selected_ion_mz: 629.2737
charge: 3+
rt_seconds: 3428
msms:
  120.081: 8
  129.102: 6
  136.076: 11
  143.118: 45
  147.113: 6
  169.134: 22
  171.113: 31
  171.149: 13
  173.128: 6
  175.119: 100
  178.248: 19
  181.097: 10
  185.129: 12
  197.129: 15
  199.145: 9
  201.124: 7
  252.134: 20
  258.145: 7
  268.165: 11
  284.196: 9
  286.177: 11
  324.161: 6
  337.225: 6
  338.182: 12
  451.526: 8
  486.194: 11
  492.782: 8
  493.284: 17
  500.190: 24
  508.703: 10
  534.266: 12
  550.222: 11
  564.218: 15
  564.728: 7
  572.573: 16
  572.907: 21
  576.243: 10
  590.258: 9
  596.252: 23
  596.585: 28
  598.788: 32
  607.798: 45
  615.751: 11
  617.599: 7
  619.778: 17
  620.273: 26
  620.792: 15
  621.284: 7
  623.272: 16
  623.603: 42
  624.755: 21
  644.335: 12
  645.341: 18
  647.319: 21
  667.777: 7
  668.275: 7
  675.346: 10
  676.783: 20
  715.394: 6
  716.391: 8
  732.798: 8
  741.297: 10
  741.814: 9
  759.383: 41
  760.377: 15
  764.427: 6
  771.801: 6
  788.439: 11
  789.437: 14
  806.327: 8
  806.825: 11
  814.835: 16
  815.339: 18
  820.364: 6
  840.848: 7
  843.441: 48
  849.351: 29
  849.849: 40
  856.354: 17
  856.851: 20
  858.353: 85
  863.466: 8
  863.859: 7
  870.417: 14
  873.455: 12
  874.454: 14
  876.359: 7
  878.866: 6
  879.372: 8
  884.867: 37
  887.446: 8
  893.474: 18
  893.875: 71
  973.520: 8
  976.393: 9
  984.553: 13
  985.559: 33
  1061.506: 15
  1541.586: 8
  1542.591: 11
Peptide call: VASFESNPEQPQLMDR + a calcium ion in place of two protons (+37.947 Da) (site open), probability 90%
Observed mass: 1884.799 Da
Annotation:
- 120.081: Imm-F
- 143.118: a(2)
- 171.113: b(2)
- 175.119: y(1)
- 258.145: b(3)
- 572.573: y(14)+++
- 572.907: y(14)+++ iso1
- 576.243: y(9)++
- 596.252: y(15)+++
- 596.585: y(15)+++ iso1
- 621.284: b(6)
- 623.272: prec-H2O+++
- 623.603: prec-NH3+++
- 624.755: y(10)-NH3++
- 667.777: y(11)-H2O++
- 668.275: y(11)-NH3++
- 676.783: y(11)++
- 732.798: y(12)-NH3++
- 741.297: y(12)++
- 759.383: y(6)
- 806.327: y(13)-NH3++
- 806.825: y(13)-NH3++ iso1
- 814.835: y(13)++
- 815.339: y(13)++ iso1
- 849.351: y(14)-H2O++
- 849.849: y(14)-NH3++
- 858.353: y(14)++
- 870.417: y(7)-NH3
- 884.867: y(15)-H2O++
- 887.446: y(7)
- 893.875: y(15)++

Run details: The sample derives from Moorella thermoacetica ATCC 39073. Conditions of this sample: strain: ATCC 39073. The peptides come from proteins digested with trypsin. Acquisition details: instrument Orbitrap Fusion Lumos, fragmentation HCD.